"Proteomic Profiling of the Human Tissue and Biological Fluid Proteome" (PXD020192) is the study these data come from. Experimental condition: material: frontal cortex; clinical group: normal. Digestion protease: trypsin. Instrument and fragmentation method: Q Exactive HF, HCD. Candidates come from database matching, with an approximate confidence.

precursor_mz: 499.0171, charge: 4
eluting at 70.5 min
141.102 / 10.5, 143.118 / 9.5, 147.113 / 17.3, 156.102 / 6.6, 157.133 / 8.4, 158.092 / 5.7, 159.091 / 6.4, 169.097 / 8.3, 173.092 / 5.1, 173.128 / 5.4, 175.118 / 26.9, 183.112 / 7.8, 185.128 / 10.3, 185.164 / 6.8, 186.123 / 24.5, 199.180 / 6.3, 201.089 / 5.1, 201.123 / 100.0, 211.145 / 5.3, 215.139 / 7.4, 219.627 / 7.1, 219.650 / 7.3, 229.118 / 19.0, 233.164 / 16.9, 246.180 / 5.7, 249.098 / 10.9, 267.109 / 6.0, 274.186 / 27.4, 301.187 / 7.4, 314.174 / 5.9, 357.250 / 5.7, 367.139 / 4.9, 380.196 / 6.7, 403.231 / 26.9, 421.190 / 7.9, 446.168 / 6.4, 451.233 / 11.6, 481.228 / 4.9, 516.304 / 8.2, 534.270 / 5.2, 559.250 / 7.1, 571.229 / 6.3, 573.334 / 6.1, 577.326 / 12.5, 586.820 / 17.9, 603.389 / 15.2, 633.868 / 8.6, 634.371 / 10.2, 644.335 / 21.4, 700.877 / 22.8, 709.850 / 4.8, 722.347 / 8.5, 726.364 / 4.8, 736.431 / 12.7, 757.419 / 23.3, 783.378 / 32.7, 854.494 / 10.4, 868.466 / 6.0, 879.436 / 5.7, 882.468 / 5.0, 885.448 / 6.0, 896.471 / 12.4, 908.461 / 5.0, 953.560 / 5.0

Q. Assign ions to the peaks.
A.
ion	m/z
y_1	175.118
y_2	274.186
y_3	403.231
y_5	573.334
y_10^2+	586.820
y_11^2+	644.335
y_12^2+	700.877
y_13^2+	757.419
y_1-NH3	158.092
a_2	186.123

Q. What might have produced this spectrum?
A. NVEHIIDSLRNEGIEVR [99%]